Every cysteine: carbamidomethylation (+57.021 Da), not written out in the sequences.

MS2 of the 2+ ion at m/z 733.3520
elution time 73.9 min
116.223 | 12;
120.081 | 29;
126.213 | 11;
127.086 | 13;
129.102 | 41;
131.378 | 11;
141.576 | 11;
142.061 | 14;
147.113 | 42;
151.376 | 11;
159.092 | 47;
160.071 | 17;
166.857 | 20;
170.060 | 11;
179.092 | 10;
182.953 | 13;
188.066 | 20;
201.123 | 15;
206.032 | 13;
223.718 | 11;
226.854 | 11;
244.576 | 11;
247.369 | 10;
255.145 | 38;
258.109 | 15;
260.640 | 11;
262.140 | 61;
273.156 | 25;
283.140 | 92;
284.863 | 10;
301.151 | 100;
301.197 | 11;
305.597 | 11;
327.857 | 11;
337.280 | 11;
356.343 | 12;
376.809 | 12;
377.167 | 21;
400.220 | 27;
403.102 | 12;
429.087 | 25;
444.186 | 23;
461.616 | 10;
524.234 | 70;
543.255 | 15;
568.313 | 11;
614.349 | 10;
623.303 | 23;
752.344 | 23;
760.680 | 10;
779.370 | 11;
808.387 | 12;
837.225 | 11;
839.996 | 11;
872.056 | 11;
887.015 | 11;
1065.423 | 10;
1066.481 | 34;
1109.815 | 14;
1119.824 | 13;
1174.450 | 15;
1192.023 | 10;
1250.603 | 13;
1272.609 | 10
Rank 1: (carb)-GSIVWQEVFDDK
Conf.: 99%
Competing matches: -
Modified residues: carbamylation on the N-terminus
Molecular formula: C66H96N16O22
From protein: Beta-hexosaminidase subunit beta (HEXB, P07686)
Location: 401-412
Precursor neutral mass: 1464.689 Da
Assigned peaks: {"y1": 147.11, "y2": 262.14, "y3": 377.17, "y4": 524.23, "y5": 623.30, "y6": 752.34, "y8": 1066.48, "b2": 188.07, "b3": 301.15, "b4": 400.22, "y1-H2O": 129.10, "b3-H2O": 283.14, "a2": 160.07, "a3": 273.16, "internal SI": 201.12, "internal QE": 258.11, "internal WQE": 444.19, "internal VWQE": 543.26, "Imm-F": 120.08, "Imm-W": 159.09}

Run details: Sample: Homo sapiens. Conditions of this sample: clinical group: histologically normal; time: adult; material: CD4+ T cells; extract: basic reversed-phase peptide fractionation; method: basic reversed-phase fractionation, LTQ Orbitrap Velos; fraction: 07. Enzyme: trypsin. The peptide ions were fragmented by HCD.